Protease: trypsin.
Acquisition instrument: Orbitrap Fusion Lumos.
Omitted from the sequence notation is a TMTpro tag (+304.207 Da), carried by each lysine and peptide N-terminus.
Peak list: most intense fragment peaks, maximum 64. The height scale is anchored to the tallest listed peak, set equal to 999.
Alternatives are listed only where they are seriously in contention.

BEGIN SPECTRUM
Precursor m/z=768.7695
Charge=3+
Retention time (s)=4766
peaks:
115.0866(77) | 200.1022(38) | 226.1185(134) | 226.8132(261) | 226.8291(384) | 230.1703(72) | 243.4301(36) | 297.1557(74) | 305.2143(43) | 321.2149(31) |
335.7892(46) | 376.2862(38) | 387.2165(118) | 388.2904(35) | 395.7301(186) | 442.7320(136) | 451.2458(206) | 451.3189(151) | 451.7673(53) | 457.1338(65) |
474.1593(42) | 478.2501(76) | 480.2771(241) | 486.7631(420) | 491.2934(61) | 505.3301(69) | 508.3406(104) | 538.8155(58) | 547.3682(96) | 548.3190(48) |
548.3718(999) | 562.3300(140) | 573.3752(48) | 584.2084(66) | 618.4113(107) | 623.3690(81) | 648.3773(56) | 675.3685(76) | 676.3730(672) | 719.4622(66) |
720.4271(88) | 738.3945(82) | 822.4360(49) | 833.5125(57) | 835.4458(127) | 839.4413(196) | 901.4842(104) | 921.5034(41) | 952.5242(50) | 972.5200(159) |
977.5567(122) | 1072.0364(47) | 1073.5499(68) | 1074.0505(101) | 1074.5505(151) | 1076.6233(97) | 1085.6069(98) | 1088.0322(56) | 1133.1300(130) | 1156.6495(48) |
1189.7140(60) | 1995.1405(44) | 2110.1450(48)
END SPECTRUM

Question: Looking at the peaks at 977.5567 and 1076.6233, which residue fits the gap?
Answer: The residue mass of valine (V) is 99.0684, which matches the gap of 99.0666.

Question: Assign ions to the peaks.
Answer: 451.3189 [y1 +K]; 508.3406 [y2 +G]; 623.3690 [y3 +D]; 738.3945 [y4 +D]; 839.4413 [y5 +T]; 952.5242 [y6 +I]; 505.3301 [b2 +TV]; 618.4113 [b3 +L]; 719.4622 [b4 +T]; 977.5567 [b7 +NSG]; 1076.6233 [b8 +V]; 1189.7140 [b9 +L]; 305.2143 [whole tag]

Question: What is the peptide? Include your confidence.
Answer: TVLTNSGVLYITDDGK, high

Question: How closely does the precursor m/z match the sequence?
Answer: The calculated value is m/z 768.7696, and the resulting error is -0.1 ppm.